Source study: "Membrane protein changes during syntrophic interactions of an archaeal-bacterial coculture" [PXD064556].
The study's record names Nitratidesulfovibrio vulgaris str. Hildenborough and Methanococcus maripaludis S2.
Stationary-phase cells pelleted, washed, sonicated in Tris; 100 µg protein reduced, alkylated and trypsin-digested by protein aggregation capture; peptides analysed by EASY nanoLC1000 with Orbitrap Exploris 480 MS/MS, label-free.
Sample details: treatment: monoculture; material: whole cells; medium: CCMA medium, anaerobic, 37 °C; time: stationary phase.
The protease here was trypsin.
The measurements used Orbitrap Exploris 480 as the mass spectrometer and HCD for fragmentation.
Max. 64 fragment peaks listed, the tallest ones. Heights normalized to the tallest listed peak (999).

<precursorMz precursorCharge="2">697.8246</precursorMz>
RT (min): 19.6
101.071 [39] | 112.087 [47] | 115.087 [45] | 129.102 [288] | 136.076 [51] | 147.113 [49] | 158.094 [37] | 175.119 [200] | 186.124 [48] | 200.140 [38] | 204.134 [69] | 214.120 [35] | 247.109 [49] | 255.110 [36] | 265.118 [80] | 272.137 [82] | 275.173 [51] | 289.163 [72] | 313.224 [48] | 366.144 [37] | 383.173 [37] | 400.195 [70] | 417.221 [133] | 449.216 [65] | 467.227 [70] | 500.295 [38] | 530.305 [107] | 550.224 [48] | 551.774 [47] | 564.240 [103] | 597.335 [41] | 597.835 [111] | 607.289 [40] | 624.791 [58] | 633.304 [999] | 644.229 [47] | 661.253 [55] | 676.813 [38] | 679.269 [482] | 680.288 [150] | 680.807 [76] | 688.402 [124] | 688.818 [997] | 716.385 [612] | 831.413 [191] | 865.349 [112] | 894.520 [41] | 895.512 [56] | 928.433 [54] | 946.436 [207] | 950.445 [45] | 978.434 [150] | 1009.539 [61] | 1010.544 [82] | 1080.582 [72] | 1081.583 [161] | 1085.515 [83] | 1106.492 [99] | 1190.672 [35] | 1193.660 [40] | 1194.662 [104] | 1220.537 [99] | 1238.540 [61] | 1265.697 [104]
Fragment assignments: 175.119 y1, 289.163 y2, 417.221 y3, 530.305 y4, 716.385 y5, 831.413 y6, 946.436 y7, 551.774 y8(2+), 633.304 y9(2+), 449.216 b3, 564.240 b4, 679.269 b5, 865.349 b6, 978.434 b7, 1106.492 b8, 1220.537 b9, 158.094 y1-NH3, 272.137 y2-NH3, 400.195 y3-NH3, 928.433 y7-H2O, 1085.515 y8-NH3, 624.791 y9-NH3(2+), 661.253 b5-H2O, 265.118 a2, 688.818 prec-H2O(2+), 550.224 int YRDD, 101.071 immonium Q, 112.087 immonium R-NH3, 136.076 immonium Y
Candidates, best first:
  EYRDDWIQNR - high, 90%
Mods: none | Molecular formula: C60H87N19O20 | Error: -2.0 ppm | Explained intensity: 69% | Backbone bonds with an ion: 9 of 9 | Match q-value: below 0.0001 | Source protein: Tungsten containing formylmethanofuran dehydrogenase, subunit A (fwdA, Q6LXU8) | Location: 405-414 | Residues the ladder does not order: none